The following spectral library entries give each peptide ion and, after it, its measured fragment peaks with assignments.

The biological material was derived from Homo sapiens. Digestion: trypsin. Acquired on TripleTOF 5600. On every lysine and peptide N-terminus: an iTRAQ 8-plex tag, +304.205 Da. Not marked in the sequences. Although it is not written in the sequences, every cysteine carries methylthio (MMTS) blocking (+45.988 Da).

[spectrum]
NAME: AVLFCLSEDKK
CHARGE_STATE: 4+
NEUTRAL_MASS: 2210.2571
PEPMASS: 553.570
      Mass  Intensity      label
================================
   103.054          4
   122.009          5
   124.005          3
   136.077          2
   139.086          3
   141.096         10
   143.102         12
   145.106          9
   147.109         10
   149.116          4
   153.108          3
   159.104          3
   161.111          2
   163.110          3
   187.089          3
   188.109          3
   189.087          3
   201.182         36
   203.184         17
   205.192         11
   215.126          2
   217.084          3
   219.193         13
   221.074          2
   221.195          7
   223.202          4
   233.165          3
   235.096          6
   237.094          2
   269.076          3
   271.077          2
   297.075          2
   304.228          6
   305.212         13 intact tag
   348.253          5         a1
   375.256          2
   376.249        100         b1
   442.311          4       y2++
   447.322         13         a2
   451.317         24         y1
   461.305          2
   474.323          2
   475.315         73         b2
   499.824          3       y3++
   560.404          4         a3
   579.412          4
   588.400         47         b3
   695.441          2
   707.475          2
   735.476         14
   804.495          2
   805.495          4
   884.617          3
   885.461          4
   886.480          2
   910.517          3
   911.498          3
   999.649          3
  1129.699          2
  1173.606          2
  1214.722          5         y5
  1215.727          8
  1328.808          3
  1478.794          2
Estimated confidence: 99%

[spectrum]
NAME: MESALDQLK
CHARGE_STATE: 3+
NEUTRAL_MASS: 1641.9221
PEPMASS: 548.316
      Mass  Intensity      label
================================
   101.072          4
   129.067          5
   129.104          4
   130.067          4
   130.088          4
   131.077          4
   133.062          7
   139.087          4
   141.099         12
   143.103         19
   145.106         15
   147.110          8
   149.118          4
   161.113          4
   197.130          4
   201.184         41
   203.185         14
   205.192         10
   215.122          5
   219.194         29
   221.194         10
   223.202          7
   226.083          3
   229.119         10 internal LD
   240.102          5
   242.152          4
   244.096         10
   304.220          4
   305.211         13 intact tag
   312.157          3
   317.663          5
   408.259          4         a1
   418.292          4
   436.253         30         b1
   450.311          3
   451.319        100         y1
   491.288          6
   537.300          5         a2
   560.309          7
   561.317          7
   562.338          8
   564.399         25         y2
   565.298         17         b2
   578.330          6
   579.328          6
   580.353          4
   634.317         20     b3-H2O
   652.325         23         b3
   673.392          3
   674.421          5
   675.434         11     y3-NH3
   691.408          6
   692.422         13
   693.410          4
   695.372          7         a4
   705.356         14     b4-H2O
   723.364         40         b4
   806.503          4
   807.484         10         y4
   836.451         12         b5
   951.472          7         b6
   952.503          3
  1079.540          8         b7
  1642.870          4
Estimated confidence: 99%

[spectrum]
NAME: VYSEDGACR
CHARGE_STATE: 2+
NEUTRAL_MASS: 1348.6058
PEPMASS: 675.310
      Mass  Intensity      label
================================
   112.090          2
   136.078          3     imm. Y
   141.097          5
   143.105         13
   145.108          8
   147.109          4
   158.101          2
   159.106          3
   161.111          3
   175.119          9         y1
   201.183         17
   203.185          4
   205.192          3
   219.192          6
   220.191          2
   304.225          6
   305.208          6
   307.093          6     y2-NH3
   362.223          2
   363.238          2
   376.289          6         a1
   391.266          2
   401.208          1
   404.280         23         b1
   418.294          2
   419.255          5
   420.254          5
   434.261          2
   435.145          2     y4-NH3
   442.158          2
   452.178         36         y4
   460.170          2
   490.331          4
   491.333          9
   518.314          3
   519.320          7
   539.348          2         a2
   547.340          2
   550.174          2     y5-NH3
   562.313          2
   567.194          3         y5
   567.343          5         b2
   568.205          2
   590.403          1
   618.385          3
   657.415          3
   673.180          1
   783.270          9         y7
   783.414          1         b4
   898.455          7         b5
   946.335         23         y8
   955.494          2
  1026.516          4         b7
  1045.413         29
  1046.470          4
  1131.429          4
  1131.507          1
  1183.512          1
  1185.526          1
  1187.521          1
  1203.514          3
  1205.502          6
  1331.634          1
  1349.612        100       prec
Estimated confidence: 99%

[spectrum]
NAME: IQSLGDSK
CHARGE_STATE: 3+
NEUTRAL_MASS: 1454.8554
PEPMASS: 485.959
      Mass  Intensity      label
================================
   101.072          9
   127.051          4
   129.104          3
   139.087         10
   141.097         14
   143.102         25
   145.106         25
   147.108         14
   149.116          7
   159.107          5
   161.112          6
   163.110          5
   165.113          3
   173.129         16
   175.120          3
   180.076          4
   187.135          5
   198.089         15
   201.128          5
   201.183         54
   203.185         21
   205.192         11
   215.132          4
   219.195         22
   221.197         10
   223.201          7
   233.133          4
   260.089          3 internal GDS
   273.681          7
   302.149          3
   304.230          7
   305.212         49 intact tag
   311.178          5
   388.248          6
   390.302         10         a1
   406.265          5
   417.297          4
   418.294        100         b1
   434.257         17
   435.317          5
   440.263          5
   451.315         42         y1
   474.206          3
   519.344          4
   534.318          6
   538.351         31         y2
   546.352         31         b2
   547.346          4
   553.344          4
   565.360          7
   605.324          4
   605.391          7         a3
   615.373         33
   615.376          7     b3-H2O
   630.377         12
   633.385          5         b3
   633.392         28
   648.385          4
   653.379         10         y3
   666.432          6
   692.378          8     y4-H2O
   710.400         37         y4
   728.454          4     b4-H2O
   970.639         11
Estimated confidence: 99%